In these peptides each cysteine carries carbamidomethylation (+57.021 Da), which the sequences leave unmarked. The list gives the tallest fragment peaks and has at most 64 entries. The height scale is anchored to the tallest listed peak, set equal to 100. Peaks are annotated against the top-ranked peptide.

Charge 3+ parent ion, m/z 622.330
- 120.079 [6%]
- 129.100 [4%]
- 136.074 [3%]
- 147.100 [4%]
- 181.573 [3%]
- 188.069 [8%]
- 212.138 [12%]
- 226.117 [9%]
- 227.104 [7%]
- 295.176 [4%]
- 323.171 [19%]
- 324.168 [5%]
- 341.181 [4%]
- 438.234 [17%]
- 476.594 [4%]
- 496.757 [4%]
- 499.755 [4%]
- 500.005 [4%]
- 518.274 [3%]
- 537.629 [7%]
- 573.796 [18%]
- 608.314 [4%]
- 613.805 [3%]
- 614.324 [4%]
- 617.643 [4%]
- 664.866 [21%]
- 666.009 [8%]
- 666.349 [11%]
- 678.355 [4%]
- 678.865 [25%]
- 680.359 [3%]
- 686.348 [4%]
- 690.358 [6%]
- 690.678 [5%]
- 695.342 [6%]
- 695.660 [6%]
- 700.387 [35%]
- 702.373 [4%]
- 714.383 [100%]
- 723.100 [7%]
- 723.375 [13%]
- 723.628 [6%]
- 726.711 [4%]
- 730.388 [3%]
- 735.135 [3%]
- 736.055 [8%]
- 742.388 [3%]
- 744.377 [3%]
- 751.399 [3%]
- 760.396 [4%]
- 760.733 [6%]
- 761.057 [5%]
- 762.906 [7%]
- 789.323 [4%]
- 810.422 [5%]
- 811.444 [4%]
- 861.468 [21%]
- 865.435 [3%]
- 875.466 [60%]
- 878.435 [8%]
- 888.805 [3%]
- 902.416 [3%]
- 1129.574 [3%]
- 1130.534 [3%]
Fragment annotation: y3 341.18 | y4 438.23 | b9++ 496.76 | b11++ 573.80 | b13++ 678.87 | b14++ 714.38 | b15++ 762.91 | b16++ 811.44 | b17++ 875.47 | y2-NH3 227.10 | y3-H2O 323.17 | y7-NH3 702.37 | b8-NH3 878.44 | b11-NH3 1129.57 | b12-NH3++ 613.81 | imm. Y 136.07
Top hit: (-17.03)-QRGPRGPYPPGPLAPPQP
Probability: 90%
Other candidates: none close
Modified residues: cyclisation to pyroglutamate on the N-terminus
Molecular formula: C86H129N25O22
Calculated mass: 1863.9744 Da
Explained intensity: 48%
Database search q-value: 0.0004
Neutral mass: 1863.968 Da
Order taken from the database: Q1-P9, P10-G11, P12-L13

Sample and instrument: Sample from Homo sapiens. Conditions of this sample: material: tear fluid; extract: endogenous peptides (10 kDa filtrate). Prep note: protease digestion skipped. Instrument = Orbitrap Eclipse; fragmentation = HCD.